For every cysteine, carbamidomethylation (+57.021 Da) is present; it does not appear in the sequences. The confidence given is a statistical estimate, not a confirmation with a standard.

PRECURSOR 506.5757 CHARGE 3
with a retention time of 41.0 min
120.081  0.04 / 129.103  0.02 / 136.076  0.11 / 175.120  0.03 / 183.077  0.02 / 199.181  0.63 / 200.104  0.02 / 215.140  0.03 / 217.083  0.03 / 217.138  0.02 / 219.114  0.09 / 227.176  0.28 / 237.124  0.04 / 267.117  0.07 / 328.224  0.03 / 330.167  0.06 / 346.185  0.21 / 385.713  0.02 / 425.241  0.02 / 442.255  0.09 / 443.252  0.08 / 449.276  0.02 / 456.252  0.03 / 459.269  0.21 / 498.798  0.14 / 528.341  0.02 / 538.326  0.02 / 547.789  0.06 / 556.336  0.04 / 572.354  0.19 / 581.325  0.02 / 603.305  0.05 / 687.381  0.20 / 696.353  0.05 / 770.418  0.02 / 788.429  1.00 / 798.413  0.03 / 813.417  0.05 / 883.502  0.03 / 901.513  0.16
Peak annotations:
y4: 581.325
y5: 696.353
y9 2+: 547.789
y1-H2O: 129.103
y10-H2O 2+: 603.305
a2: 267.117
immonium F: 120.081
immonium Y: 136.076
Proposed peptide: YMEPSTIDMFRK - probable, 90%
Mods: none
Elemental formula: C67H104N16O20S2
Intensity explained: 10%
Bonds covered: 3 of 11
Measured neutral mass: 1516.705 Da
Stretches of unproven order: Y1-E3, P4-I7, M9-K12

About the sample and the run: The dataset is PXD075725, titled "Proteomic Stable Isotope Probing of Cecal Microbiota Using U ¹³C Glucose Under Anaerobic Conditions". The peptides come from proteins digested with trypsin. The instrument in this experiment was Orbitrap Fusion Lumos; ions were fragmented by HCD.